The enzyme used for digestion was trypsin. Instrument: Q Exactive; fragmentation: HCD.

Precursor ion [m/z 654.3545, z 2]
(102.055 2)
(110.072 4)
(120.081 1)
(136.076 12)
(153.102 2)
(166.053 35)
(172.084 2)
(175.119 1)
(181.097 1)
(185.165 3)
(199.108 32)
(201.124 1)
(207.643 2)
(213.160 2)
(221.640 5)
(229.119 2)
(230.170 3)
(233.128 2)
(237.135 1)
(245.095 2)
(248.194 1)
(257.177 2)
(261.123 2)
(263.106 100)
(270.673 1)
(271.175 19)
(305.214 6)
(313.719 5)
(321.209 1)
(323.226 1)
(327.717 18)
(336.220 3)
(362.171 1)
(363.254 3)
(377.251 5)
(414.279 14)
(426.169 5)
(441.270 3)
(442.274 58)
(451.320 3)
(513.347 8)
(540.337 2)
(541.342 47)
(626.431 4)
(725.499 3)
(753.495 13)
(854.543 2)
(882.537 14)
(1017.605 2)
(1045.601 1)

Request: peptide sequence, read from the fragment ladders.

Taking the precursor at m/z 654.3545 with its charge of 2+, we get a neutral mass of 1306.694 Da.

y ions, from the C-terminus, starting at water plus a proton (19.018):
y1 166.053: +147.035 = M(+15.99)
y2 263.106: +97.053 = P
y3 426.169: +163.063 = Y
Spacing between the final y ion and MH+: 881.53 = residues left unassigned

We read the b series from the N-terminus, starting from a proton (1.007):
b1 442.274: +441.267 = H with the terminal +304.21
b2 541.342: +99.068 = V
b4 753.495: +212.153 = a gap consistent with L/I + V
b5 882.537: +129.042 = E
b6 1045.601: +163.064 = Y
The gap from the last b ion to the whole peptide (MH+, less water) is 244.09, which corresponds to a gap consistent with M(+15.99) + P

Result: (+304.21)-HV<gap 212.153>EYPM(+15.99), incomplete where a mass is shown.

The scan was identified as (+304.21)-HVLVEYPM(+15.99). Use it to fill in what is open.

LV accounts for the 212.153 gap (calc. 212.152).
Calculated mass 1306.692 Da; observed 1306.694 Da.

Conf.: 0.99
Ion assignments: 166.053 is y1 | 263.106 is y2 | 426.169 is y3 | 442.274 is b1 | 541.342 is b2 | 753.495 is b4 | 377.251 is b4 2+ | 882.537 is b5 | 1045.601 is b6 | 199.108 is y2-CH4SO | 245.095 is y2-H2O | 362.171 is y3-CH4SO | 414.279 is a1 | 513.347 is a2 | 626.431 is a3 | 725.499 is a4 | 854.543 is a5 | 1017.605 is a6 | 185.165 is internal VL-CO | 201.124 is internal VE-CO | 213.160 is internal VL | 229.119 is internal VE | 233.128 is internal YP-CO | 261.123 is internal YP | 441.270 is internal VLVE | 102.055 is immonium E | 110.072 is immonium H | 136.076 is immonium Y | 305.214 is whole tag